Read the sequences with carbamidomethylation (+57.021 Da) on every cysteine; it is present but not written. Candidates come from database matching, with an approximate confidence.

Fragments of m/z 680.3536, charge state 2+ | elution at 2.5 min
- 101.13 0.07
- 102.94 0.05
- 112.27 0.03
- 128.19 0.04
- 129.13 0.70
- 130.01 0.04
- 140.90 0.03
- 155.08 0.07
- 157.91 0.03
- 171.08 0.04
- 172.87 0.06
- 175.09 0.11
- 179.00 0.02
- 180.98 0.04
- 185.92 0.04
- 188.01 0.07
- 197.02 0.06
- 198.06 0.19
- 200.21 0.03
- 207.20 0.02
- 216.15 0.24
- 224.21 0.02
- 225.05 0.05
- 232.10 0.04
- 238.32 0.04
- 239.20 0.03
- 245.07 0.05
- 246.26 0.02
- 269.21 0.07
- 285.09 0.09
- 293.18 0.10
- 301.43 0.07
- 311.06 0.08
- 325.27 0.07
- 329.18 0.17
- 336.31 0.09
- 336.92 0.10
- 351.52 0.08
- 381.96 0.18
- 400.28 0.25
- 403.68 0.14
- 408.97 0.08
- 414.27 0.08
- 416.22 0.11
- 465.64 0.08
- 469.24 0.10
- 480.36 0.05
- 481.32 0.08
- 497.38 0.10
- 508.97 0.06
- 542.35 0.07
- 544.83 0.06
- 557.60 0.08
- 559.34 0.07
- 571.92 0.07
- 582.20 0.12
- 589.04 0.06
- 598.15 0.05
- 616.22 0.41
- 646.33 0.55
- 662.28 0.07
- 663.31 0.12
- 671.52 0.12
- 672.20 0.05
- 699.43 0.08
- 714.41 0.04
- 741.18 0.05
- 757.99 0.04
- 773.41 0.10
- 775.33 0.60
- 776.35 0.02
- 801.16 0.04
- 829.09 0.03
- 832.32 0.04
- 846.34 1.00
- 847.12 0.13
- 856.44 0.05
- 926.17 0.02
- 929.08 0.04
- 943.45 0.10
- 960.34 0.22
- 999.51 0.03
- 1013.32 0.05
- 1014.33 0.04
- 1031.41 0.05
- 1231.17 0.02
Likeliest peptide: KSLANAESQQQR (99%)
Modified residues: none
Molecular formula: C54H94N20O21
Theoretical neutral mass: 1358.6902 Da
Precursor error: +1.8 ppm
Explained intensity: 51%
Bond coverage: 9 of 11
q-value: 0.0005
Precursor neutral mass: 1358.693 Da
What each peak is: a1 at 101.13, y1 at 175.09, b2-18 at 198.06, b2 at 216.15, y2-18 at 285.09, b6^2 at 293.18, b3 at 329.18, b4 at 400.28, y3-17 at 414.27, b5-17 at 497.38, y4 at 559.34, y11^2 at 616.22, y5 at 646.33, parent-18^2 at 671.52, b7 at 714.41, a8 at 773.41, y6 at 775.33, y6 13C at 776.35, y7 at 846.34, y8-17 at 943.45, y8 at 960.34, y9 at 1031.41

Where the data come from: The digest was prepared with trypsin. Data acquired on Orbitrap Fusion Lumos. Fragment masses are of low resolution, good to about 0.5 m/z.